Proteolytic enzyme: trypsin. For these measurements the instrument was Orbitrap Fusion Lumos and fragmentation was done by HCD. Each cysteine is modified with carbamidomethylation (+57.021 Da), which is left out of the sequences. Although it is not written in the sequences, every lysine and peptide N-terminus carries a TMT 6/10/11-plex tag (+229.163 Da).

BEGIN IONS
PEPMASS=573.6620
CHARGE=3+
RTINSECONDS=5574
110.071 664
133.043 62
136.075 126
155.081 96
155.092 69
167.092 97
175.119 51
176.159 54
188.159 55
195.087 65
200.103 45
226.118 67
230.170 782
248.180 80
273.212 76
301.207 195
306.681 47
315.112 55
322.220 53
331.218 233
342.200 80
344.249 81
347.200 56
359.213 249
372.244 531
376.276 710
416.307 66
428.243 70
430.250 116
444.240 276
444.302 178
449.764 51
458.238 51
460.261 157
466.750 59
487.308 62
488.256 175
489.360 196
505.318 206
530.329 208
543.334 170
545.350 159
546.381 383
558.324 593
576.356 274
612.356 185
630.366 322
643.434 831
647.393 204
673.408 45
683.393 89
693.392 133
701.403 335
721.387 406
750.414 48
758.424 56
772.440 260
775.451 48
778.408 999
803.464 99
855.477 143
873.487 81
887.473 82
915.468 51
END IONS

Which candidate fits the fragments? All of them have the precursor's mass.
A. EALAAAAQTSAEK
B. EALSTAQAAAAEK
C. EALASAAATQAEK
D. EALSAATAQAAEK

D
b and y ions with a match: 6 for A, 8 for B, 8 for C and 12 for D.

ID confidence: 99%
Annotated peaks: cleaved tag = 230.17, a1+ = 331.22, b1+ = 359.21, y1+ = 376.28, b2+ = 430.25, y2-H2O+ = 487.31, y2+ = 505.32, b3+ = 543.33, y3+ = 576.36, b4-H2O+ = 612.36, b4+ = 630.37, y4+ = 647.39, a5+ = 673.41, b5-H2O+ = 683.39, b5+ = 701.40, y5-NH3+ = 758.42, b6+ = 772.44, y5+ = 775.45, b7-H2O+ = 855.48, b7+ = 873.49